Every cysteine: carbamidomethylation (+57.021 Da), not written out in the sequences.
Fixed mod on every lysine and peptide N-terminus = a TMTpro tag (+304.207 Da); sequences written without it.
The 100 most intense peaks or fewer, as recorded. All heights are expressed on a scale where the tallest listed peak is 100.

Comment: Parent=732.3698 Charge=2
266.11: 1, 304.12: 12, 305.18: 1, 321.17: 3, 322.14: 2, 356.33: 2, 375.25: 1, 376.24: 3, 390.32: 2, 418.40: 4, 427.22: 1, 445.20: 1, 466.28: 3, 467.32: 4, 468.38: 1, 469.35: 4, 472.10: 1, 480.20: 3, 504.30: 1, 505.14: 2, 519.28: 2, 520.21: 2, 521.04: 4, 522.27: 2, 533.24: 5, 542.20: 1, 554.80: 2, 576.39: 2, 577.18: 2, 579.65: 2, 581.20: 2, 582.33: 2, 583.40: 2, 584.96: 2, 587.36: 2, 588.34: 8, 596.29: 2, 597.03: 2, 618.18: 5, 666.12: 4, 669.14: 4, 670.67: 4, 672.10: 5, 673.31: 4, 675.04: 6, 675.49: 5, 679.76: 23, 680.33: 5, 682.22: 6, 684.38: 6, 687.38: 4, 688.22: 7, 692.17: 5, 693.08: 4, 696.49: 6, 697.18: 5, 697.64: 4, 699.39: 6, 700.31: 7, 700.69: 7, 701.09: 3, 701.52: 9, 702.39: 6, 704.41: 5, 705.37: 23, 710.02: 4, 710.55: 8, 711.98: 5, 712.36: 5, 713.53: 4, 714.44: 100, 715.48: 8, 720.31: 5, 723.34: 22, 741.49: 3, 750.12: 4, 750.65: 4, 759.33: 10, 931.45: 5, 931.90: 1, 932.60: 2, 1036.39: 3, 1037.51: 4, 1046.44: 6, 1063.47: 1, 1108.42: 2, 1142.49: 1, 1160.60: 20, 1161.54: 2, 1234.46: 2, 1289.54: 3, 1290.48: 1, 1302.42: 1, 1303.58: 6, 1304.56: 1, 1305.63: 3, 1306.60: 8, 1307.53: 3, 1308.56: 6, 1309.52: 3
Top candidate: LSAEPEGGDER
Probability correct: 0.99
PTMs: only the fixed ones | Molecular formula: C54[13C]7H99N15[15N]2O24 | Calculated monoisotopic mass: 1462.7224 Da | Matched intensity: 23% | Bond coverage: 7 of 10 | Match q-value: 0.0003 | Protein: RNA polymerase sigma factor (KY5_1878c, A0A291Q5W5) | Location: 154-164 | Organism: Streptomyces formicae | Order not fixed by the main ion series: P5-E6, G7-D9
Ions assigned:
304.12 → y2
533.24 → y5
759.33 → y7
480.20 → y9 2+
1046.44 → y10
418.40 → b1
576.39 → b3
705.37 → b4
931.45 → b6
1160.60 → b9
1289.54 → b10
687.38 → b4-H2O
723.34 → precursor-H2O 2+
1161.54 → b9 isotope
1290.48 → b10 isotope

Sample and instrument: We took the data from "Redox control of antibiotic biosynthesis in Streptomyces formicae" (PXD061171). The specimen is from Streptomyces formicae. The digesting enzyme was trypsin. Measured on Orbitrap Eclipse (CID). Fragment masses are of low resolution, good to about 0.5 m/z.